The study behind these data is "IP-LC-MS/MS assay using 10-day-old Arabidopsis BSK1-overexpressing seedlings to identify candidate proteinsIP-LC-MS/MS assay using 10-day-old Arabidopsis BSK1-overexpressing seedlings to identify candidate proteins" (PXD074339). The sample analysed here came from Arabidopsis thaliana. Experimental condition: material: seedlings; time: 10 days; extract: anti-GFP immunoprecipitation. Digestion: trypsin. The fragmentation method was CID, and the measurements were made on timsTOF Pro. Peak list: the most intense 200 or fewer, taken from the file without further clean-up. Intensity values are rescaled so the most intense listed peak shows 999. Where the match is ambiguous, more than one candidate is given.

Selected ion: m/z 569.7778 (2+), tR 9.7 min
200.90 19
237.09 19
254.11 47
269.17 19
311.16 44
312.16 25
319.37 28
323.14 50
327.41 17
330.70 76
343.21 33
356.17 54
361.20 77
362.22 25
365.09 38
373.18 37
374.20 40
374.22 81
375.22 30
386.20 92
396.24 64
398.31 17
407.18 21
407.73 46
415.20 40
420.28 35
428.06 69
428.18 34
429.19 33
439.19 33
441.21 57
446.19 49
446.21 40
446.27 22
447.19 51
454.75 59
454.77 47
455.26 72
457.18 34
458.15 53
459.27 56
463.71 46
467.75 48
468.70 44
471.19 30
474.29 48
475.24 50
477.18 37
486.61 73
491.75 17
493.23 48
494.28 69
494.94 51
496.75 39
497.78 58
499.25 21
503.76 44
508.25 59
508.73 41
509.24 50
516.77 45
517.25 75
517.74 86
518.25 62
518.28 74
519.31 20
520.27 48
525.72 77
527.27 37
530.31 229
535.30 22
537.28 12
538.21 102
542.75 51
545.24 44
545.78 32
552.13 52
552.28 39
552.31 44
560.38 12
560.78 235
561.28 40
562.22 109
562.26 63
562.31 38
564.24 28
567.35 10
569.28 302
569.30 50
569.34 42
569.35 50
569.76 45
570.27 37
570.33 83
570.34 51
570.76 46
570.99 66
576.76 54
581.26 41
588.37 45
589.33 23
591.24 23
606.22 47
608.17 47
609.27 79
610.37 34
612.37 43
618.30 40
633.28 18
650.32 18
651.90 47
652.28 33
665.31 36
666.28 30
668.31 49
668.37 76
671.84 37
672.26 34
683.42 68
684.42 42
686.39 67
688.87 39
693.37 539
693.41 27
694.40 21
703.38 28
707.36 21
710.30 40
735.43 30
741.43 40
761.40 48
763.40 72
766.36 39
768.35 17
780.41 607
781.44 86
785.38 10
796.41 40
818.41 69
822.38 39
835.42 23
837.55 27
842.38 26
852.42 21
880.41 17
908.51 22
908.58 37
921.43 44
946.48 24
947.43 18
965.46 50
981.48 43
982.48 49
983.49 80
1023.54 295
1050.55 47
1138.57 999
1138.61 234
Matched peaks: {"780.41": "y7", "693.37": "y6", "1023.54": "y9", "560.78": "precursor-H2O++", "530.31": "y5", "374.22": "y3", "609.27": "b5", "454.75": "y8++", "446.19": "b4", "503.76": "y9-NH3++", "581.26": "a5", "561.28": "precursor-H2O++ isotope", "428.18": "b4-H2O", "375.22": "y3 isotope", "666.28": "b6", "591.24": "b5-H2O", "908.51": "y8", "947.43": "b9-NH3"}
Proposed sequence: DDKSYGVAQR (0.99)
Mods: none; Calculated monoisotopic mass: 1137.5415 Da; Matched intensity: 25%; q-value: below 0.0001; Protein: Small ribosomal subunit protein RACK1x (RACK1C, Q9LV28); Protein's organism: Arabidopsis thaliana; Observed mass: 1137.541 Da